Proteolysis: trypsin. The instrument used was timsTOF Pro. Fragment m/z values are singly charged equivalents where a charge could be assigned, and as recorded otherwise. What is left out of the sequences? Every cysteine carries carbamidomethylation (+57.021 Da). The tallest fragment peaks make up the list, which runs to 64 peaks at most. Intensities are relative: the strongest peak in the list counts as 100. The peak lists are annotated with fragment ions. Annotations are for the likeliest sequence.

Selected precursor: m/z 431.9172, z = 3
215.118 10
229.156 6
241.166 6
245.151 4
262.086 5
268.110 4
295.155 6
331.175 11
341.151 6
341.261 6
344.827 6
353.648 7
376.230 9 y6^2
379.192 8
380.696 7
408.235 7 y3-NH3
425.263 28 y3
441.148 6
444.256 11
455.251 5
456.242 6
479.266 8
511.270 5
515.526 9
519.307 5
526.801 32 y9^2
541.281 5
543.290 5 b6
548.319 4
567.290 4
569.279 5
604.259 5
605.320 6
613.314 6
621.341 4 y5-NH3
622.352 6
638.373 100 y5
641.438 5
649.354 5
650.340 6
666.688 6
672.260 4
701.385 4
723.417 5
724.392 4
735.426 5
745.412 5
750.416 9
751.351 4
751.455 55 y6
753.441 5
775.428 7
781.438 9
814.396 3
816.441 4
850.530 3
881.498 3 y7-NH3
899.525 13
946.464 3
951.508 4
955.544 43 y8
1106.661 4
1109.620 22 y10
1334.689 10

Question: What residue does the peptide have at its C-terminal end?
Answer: The residue is arginine (R).

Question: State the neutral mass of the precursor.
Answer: Evaluating 3 × (m/z − 1.00728) gives 1292.730 Da.

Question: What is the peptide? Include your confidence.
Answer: IAGPGFINVHLR
Posterior probability: 0.99
Other candidates: none

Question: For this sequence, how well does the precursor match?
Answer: Error in ppm: -4.3 (calculated m/z 431.9191).